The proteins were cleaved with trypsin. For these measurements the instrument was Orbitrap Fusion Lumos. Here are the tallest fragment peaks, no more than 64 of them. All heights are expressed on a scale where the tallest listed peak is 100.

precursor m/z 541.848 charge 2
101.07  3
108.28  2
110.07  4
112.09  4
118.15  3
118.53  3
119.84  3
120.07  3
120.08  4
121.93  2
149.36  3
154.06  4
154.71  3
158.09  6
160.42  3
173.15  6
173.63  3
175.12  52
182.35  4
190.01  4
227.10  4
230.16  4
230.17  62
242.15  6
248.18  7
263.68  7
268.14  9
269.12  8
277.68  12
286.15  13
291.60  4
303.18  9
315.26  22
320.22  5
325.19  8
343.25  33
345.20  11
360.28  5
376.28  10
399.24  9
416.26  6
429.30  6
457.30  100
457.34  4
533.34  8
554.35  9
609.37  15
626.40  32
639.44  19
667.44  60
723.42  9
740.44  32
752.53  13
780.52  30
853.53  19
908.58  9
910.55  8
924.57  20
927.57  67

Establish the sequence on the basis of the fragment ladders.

Since the precursor at m/z 541.848 has charge 2+, its neutral mass is 1081.681 Da.

The y ladder begins at 19.018 (water plus a proton) and is read from the C-terminus:
y1 175.12: +156.10 = R
y2 303.18: +128.06 = Q
y3 416.26: +113.08 = L/I
y5 626.40: +210.14 = maybe L/I + P; order not shown
y6 740.44: +114.04 = N
How far from the last y ion to MH+? 342.25 = L/I with the terminal +229.16

For the b series, read from the N-terminus and start from a proton (1.007):
b1 343.25: +342.24 = L/I with the terminal +229.16
b2 457.30: +114.05 = N
b3 554.35: +97.05 = P
b4 667.44: +113.09 = L/I
b5 780.52: +113.08 = L/I
b6 908.58: +128.06 = Q
From the final b ion to the full peptide (MH+, water subtracted): 156.10 = R

We match the spectrum to [TMT6plex]-LNPLIQR, calculated mass 1081.681 Da. The ladders do not distinguish L from I.

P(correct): 99%
Peak assignments: 101.07 imm. Q | 112.09 imm. R-NH3 | 158.09 y1-NH3 | 175.12 y1 | 230.17 whole tag | 242.15 int. IQ | 286.15 y2-NH3 | 303.18 y2 | 315.26 a1 | 325.19 int. NPL | 343.25 b1 | 399.24 y3-NH3 | 416.26 y3 | 429.30 a2 | 457.30 b2 | 533.34 prec-NH3²⁺ | 554.35 b3 | 609.37 y5-NH3 | 626.40 y5 | 639.44 a4 | 667.44 b4 | 723.42 y6-NH3 | 740.44 y6 | 752.53 a5 | 780.52 b5 | 908.58 b6